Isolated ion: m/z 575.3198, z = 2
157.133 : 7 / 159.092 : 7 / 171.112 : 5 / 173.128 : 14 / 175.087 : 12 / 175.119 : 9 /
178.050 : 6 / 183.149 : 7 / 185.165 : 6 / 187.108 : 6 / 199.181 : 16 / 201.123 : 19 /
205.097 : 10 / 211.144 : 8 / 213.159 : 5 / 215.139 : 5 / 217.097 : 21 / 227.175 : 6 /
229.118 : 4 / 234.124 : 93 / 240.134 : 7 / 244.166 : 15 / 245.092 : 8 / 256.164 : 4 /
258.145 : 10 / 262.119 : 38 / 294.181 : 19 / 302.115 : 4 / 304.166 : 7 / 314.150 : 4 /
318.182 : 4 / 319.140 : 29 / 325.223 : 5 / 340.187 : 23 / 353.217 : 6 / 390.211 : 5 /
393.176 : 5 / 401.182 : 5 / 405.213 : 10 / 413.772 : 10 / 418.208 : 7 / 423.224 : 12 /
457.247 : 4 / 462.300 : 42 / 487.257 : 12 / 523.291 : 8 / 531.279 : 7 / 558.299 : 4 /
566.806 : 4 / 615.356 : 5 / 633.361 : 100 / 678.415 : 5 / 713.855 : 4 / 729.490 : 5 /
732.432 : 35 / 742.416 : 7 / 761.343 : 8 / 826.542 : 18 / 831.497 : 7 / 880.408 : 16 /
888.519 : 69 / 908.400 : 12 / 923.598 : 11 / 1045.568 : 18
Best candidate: NFGVVPLEFK [0.99]
PTMs: none
Precursor error: +1.8 ppm
Bond coverage: 6 of 9
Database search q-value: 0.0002
Stretches of unproven order: N1-F2, P6-L7, F9-K10
Peaks accounted for: y2 at 294.181; y3 at 423.224; y5 at 633.361; y6 at 732.432; y7 at 831.497; y8 at 888.519; b2 at 262.119; b3 at 319.140; b4 at 418.208; y3-18 at 405.213; y5-18 at 615.356; b2-17 at 245.092; b3-17 at 302.115; b4-17 at 401.182; a2 at 234.124; a4 at 390.211; precursor-17^2 at 566.806; internal-PL-28 at 183.149; internal-FG at 205.097; internal-PL at 211.144; internal-GVV at 256.164; internal-FGV at 304.166; internal-PLE at 340.187; internal-GVVP at 353.217; internal-PLEF at 487.257

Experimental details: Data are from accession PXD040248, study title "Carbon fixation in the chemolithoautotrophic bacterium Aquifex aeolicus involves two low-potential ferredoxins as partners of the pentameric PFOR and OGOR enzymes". Species sampled: Aquifex aeolicus. Cells lysed, total soluble and membrane proteins solubilised in 5% SDS, trypsin digested on S-Trap micro columns; nano-LC C18 (EASY-spray) on Q Exactive Plus, top-10 data-dependent acquisition, Proteome Discoverer/Sequest search. Proteins were proteolysed with trypsin. The method of fragmentation was HCD.